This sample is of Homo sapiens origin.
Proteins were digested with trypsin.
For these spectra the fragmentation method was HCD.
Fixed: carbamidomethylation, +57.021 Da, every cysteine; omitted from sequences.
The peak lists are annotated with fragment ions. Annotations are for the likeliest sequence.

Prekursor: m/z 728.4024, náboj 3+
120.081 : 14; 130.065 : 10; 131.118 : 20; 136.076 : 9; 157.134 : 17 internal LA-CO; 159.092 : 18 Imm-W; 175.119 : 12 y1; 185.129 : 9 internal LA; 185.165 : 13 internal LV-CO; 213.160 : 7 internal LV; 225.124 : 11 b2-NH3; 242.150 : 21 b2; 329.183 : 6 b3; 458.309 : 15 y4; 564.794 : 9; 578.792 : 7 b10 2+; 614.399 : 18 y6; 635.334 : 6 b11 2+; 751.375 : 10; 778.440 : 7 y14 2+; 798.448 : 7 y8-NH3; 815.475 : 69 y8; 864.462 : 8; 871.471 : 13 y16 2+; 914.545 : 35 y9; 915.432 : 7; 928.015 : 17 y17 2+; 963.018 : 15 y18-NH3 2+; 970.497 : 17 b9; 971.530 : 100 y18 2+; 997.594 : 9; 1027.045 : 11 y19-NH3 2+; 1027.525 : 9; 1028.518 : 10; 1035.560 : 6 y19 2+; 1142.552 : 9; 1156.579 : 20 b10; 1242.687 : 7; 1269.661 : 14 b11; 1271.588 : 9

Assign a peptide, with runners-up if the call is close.
LQSLADRGEWLVSNGVLVAR (99%)

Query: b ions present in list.
b2, b3, b9, b10 and b11.